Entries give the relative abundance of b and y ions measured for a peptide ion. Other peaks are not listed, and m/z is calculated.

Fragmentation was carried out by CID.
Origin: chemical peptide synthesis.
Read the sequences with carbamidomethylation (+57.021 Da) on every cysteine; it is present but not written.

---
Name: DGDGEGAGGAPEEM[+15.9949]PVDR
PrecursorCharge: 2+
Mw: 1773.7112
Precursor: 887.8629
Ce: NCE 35
mzs: [290.146,474.147,486.267,530.242,602.205,622.782,633.302,659.227,716.248,744.325,762.345,787.285,801.839,830.349,988.440,1013.381,1059.478,1116.499,1142.423,1173.521,1244.558,1289.459,1301.579,1430.622,1485.580]
intensities: [2,4,22,2,7,4,7,4,11,7,7,48,4,2,100,2,11,11,4,26,7,15,13,4,4]
ion: ["y2","b5","y4","y9(2+)","b7","y12(2+)","y5","b8","b9","y15(2+)","y6","b10","y16(2+)","y17(2+)","y8","b12","y9","y10","b13","y11","y12","b14","y13","y14","b16"]

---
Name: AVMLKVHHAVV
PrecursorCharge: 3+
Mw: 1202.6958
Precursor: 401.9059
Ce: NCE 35
mzs: [118.086,171.113,390.233,395.240,451.782,458.763,494.281,517.302,543.332,566.837]
intensities: [2,7,1,2,7,9,4,100,34,2]
ion: ["y1","b2","b7(2+)","y7(2+)","y8(2+)","b8(2+)","b9(2+)","y9(2+)","b5","y10(2+)"]

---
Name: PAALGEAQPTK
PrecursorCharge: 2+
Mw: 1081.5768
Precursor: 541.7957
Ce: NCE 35
mzs: [169.097,240.134,248.160,345.213,353.218,365.690,410.240,422.232,457.751,473.272,493.269,610.320,673.352,730.373,738.378,835.431,843.457,914.494,936.479,985.531]
intensities: [13,37,2,29,21,2,8,2,3,5,3,7,13,100,19,1,32,49,5,12]
ion: ["b2","b3","y2","y3","b4","y7(2+)","b5","y8(2+)","y9(2+)","y4","y10(2+)","b7","y6","y7","b8","b9","y8","y9","b10","y10"]

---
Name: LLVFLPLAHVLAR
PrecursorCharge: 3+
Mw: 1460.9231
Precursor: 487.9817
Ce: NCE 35
mzs: [227.175,326.244,438.774,495.316,568.851,618.385,674.927]
intensities: [11,3,6,6,19,100,2]
ion: ["b2","b3","y8(2+)","y9(2+)","y10(2+)","y11(2+)","y12(2+)"]

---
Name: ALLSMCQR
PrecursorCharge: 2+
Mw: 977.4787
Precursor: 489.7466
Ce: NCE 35
mzs: [175.119,185.128,297.628,298.213,303.178,385.245,397.686,454.228,463.208,516.285,594.249,676.316,681.281,794.365,804.374]
intensities: [4,23,1,30,5,15,100,6,28,7,22,3,96,58,4]
ion: ["y1","b2","y4(2+)","b3","y2","b4","y6(2+)","y7(2+)","y3","b5","y4","b6","y5","y6","b7"]